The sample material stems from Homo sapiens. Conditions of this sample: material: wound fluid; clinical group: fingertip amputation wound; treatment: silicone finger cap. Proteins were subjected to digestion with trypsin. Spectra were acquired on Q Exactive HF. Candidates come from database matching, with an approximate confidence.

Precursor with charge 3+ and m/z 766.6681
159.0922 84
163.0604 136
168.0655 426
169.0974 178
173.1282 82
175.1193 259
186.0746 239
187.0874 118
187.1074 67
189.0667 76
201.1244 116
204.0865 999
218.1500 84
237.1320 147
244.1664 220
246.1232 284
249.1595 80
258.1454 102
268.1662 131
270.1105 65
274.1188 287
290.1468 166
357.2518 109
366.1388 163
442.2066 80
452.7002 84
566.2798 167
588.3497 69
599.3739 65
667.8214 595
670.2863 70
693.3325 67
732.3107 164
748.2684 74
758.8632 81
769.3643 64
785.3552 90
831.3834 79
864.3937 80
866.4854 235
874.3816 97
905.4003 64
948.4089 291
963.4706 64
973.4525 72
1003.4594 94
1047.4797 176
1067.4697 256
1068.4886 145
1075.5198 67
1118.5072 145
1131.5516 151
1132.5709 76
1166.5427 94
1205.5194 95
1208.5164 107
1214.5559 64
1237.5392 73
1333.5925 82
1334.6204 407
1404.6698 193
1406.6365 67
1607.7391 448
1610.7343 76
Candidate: SWPAVGN[Glycan:HexNAc2Hex3]C[Carbamidomethyl]SSALR via the M+1 peak
Est. probability: 90%
Lower-ranked matches: none found
Mods: an N-glycan of composition HexNAc2Hex3 on N7 and carbamidomethylation on C8
Chemical formula: C93H149N21O44S
Theoretical neutral mass: 2295.9788 Da
Matched intensity: 44%
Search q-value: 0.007
Source protein: Hemopexin (HPX, P02790)
Protein's organism: Homo sapiens
Observed mass: 2296.982 Da (M+1 peak)
Residues whose order the peaks leave open: S1-W2, P3-A4, G6-N7, C8-L12
Ions assigned:
204.0865 ox HexNAc
1607.7391 Y1
168.0655 ox HexNAc-2H2O
274.1188 b2
246.1232 a2
175.1193 y1
186.0746 ox HexNAc-H2O
1404.6698 Y0
169.0974 int. PA
566.2798 y11++
366.1388 ox HexHexNAc
1131.5516 y11
268.1662 int. PAV
258.1454 y5-H2O++
159.0922 immonium W
442.2066 b4
864.3937 y8
693.3325 y6
963.4706 y9